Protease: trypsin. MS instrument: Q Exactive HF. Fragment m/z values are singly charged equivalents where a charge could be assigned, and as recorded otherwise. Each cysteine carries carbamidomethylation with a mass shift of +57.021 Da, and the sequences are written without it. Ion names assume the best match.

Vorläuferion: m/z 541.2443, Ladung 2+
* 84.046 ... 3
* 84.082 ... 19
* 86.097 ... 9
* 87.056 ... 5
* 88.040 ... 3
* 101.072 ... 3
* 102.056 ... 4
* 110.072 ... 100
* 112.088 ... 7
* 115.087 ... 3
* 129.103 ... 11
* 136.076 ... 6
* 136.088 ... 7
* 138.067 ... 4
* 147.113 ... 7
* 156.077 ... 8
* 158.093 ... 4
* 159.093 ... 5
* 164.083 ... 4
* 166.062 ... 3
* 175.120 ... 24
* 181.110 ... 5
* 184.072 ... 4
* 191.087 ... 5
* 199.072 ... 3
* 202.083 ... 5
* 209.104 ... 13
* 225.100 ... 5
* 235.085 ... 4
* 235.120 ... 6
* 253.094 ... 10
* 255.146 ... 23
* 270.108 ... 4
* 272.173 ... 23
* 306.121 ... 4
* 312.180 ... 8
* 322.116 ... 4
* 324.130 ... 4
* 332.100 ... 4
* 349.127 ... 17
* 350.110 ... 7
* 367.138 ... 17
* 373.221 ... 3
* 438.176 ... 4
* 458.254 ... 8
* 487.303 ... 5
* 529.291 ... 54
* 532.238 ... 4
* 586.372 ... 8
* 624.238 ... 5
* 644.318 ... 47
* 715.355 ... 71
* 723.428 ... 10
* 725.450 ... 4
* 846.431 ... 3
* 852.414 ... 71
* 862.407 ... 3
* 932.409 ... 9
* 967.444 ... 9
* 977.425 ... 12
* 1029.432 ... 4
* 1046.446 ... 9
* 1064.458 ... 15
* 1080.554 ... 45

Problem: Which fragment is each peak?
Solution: y1 +R = 175.120; y2 +P = 272.173; y3 +W = 458.254; y4 +A = 529.291; y5 +D = 644.318; y6 +A = 715.355; y7 +H = 852.414; y8 +D = 967.444; b3 +NDH = 367.138; b4 +A = 438.176; b6 +DA = 624.238; y1-NH3 = 158.093; y2-NH3 = 255.146; b3-H2O = 349.127; b3-NH3 = 350.110; a1 = 87.056; a2 = 202.083; parent-H2O^2 = 532.238; internal-HA-CO = 181.110; internal-HA = 209.104; internal-DH-CO = 225.100; internal-DH = 253.094; internal-DHA = 324.130; imm. D = 88.040; imm. H = 110.072; imm. R-NH3 = 112.088; imm. W = 159.093

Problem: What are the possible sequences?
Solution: NDHADAWPR 99%